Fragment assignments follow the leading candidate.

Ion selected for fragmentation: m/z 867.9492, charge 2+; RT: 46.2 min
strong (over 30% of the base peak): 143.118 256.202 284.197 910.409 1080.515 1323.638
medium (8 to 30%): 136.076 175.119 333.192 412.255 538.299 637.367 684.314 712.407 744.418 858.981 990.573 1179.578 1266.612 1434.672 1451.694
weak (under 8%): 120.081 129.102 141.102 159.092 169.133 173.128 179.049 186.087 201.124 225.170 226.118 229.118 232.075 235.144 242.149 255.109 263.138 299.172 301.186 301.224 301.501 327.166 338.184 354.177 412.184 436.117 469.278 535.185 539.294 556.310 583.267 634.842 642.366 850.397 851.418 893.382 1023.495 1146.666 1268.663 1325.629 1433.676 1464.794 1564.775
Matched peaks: 175.119 [y1 +R] | 338.184 [y2 +Y] | 583.267 [y5 +GGM] | 684.314 [y6 +T] | 910.409 [y8 +PE] | 1023.495 [y9 +I] | 1080.515 [y10 +G] | 1179.578 [y11 +V] | 1266.612 [y12 +S] | 1323.638 [y13 +G] | 1451.694 [y14 +Q] | 1564.775 [y15 +L] | 284.197 [b2 +[+57.0215]-IL] | 412.255 [b3 +Q] | 469.278 [b4 +G] | 556.310 [b5 +S] | 712.407 [b7 +VG] | 893.382 [y8-NH3] | 1433.676 [y14-H2O] | 1434.672 [y14-NH3] | 538.299 [b5-H2O] | 637.367 [b6-H2O] | 143.118 [a1] | 256.202 [a2] | 186.087 [internal QG] | 242.149 [internal LQ] | 299.172 [internal LQG] | 136.076 [Y immonium]
Peptide call: [+57.0215]-ILQGSVGIPETGGMYR [85%]
Modified residues: carbamidomethylation on the N-terminus | Theoretical neutral mass: 1733.8771 Da | Precursor mass error: +3.9 ppm | Share of listed intensity explained: 75% | Bonds covered: 12 of 15 | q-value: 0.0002 | Source protein: Uncharacterized protein (OGH68_19295, A0ABY6IBS1) | Position in protein: 90-105 | Taxon: Streptomyces peucetius | Observed mass: 1733.884 Da

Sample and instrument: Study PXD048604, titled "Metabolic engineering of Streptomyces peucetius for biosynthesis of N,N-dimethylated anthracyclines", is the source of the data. Species sampled: Streptomyces peucetius subsp. caesius. The protease here was trypsin. Data were collected with HCD fragmentation on Q Exactive HF.